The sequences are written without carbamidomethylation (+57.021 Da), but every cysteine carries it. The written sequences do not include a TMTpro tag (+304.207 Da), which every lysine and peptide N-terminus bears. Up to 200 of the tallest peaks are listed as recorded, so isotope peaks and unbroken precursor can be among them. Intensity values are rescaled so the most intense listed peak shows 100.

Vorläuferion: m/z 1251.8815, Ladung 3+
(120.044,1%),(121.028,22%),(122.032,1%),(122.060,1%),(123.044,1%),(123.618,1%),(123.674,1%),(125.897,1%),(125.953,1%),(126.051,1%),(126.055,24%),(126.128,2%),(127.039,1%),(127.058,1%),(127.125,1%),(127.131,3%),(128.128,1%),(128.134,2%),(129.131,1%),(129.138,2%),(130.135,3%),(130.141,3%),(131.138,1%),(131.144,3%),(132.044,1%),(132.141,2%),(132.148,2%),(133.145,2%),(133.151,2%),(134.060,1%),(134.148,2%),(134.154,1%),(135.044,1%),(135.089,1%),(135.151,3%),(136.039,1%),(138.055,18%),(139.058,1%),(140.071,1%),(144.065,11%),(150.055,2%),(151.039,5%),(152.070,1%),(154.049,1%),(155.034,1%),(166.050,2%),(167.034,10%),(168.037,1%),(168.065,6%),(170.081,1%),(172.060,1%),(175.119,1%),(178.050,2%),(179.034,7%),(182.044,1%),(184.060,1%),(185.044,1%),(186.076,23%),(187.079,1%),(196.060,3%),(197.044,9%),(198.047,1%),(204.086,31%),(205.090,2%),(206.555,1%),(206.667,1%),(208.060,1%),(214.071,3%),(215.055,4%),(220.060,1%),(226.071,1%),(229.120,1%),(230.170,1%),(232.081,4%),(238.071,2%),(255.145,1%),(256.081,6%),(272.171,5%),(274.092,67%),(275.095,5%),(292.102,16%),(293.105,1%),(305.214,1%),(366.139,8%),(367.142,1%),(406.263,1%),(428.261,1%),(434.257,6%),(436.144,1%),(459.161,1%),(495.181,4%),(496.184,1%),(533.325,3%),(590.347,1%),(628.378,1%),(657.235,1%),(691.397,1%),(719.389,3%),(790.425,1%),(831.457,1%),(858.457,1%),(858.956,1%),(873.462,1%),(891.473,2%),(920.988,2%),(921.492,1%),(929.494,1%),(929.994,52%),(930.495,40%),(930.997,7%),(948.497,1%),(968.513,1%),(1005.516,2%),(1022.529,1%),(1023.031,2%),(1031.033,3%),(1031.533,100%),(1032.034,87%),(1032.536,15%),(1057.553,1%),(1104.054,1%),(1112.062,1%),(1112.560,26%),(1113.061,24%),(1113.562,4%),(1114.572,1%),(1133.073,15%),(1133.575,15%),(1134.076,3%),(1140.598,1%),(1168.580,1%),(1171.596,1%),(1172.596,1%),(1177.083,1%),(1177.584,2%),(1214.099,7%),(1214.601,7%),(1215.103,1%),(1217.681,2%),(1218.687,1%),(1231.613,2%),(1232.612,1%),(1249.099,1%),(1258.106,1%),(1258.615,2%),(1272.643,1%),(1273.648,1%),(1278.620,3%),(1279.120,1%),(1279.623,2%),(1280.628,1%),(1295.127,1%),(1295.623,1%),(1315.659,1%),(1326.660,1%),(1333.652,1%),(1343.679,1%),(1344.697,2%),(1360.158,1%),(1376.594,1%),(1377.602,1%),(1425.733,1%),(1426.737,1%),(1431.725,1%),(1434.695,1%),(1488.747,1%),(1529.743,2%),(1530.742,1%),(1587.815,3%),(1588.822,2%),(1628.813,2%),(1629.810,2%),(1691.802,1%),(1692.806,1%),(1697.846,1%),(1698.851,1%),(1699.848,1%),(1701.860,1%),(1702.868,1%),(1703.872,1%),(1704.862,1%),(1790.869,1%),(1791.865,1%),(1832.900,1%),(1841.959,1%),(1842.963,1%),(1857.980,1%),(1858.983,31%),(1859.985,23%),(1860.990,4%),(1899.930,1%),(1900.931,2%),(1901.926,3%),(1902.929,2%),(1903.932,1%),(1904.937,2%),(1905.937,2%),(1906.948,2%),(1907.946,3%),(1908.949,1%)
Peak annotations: reporter = 126.128, reporter = 127.125, reporter = 127.131, reporter = 128.128, reporter = 128.134, reporter = 129.131, reporter = 129.138, reporter = 130.135, reporter = 130.141, reporter = 131.138, reporter = 131.144, reporter = 132.141, reporter = 132.148, reporter = 133.145, reporter = 133.151, reporter = 134.148, reporter = 134.154, reporter = 135.151, ox HexNAc fragment = 138.055, ox HexNAc fragment 13C = 139.058, ox HexNAc fragment = 144.065, ox HexNAc-2H2O = 168.065, y1 = 175.119, ox HexNAc-H2O = 186.076, ox HexNAc-H2O 13C = 187.079, ox HexNAc = 204.086, ox HexNAc 13C = 205.090, y2 = 272.171, ox NeuAc-H2O = 274.092, ox NeuAc-H2O 13C = 275.095, ox NeuAc = 292.102, ox NeuAc 13C = 293.105, intact tag = 305.214, ox HexHexNAc = 366.139, ox HexHexNAc 13C = 367.142, b1 = 434.257, b2 = 533.325, y6 = 628.378, ox HexHexNAcNeuAc = 657.235, a4 = 691.397, b4 = 719.389, b5 = 790.425, b6 = 891.473, Y0²⁺ = 929.994, Y0²⁺ 13C = 930.495, Y0²⁺ 13C2 = 930.997, b8 = 1005.516, Y1²⁺ = 1031.533, Y1²⁺ 13C = 1032.034, Y1²⁺ 13C2 = 1032.536, b10 = 1231.613, b10 13C = 1232.612, b11 = 1344.697, b14 = 1587.815, b14 13C = 1588.822, Y0 = 1858.983, Y0 13C = 1859.985, Y0 13C2 = 1860.990
Plausible peptides:
#1 EVGEATGGPELSGVPR + O-linked sugar of composition HexNAc2Hex2NeuAc4 (+1894.646 Da) (site open) (prob. 0.90)

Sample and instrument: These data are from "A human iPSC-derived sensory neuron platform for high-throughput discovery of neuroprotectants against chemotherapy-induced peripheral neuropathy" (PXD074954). The sample was obtained from Homo sapiens. Conditions of this sample: run type: fraction series; extract: Fe-NTA phosphopeptide enrichment; fraction: 17. The digestion used trypsin. Acquisition details: instrument Orbitrap Ascend, fragmentation HCD.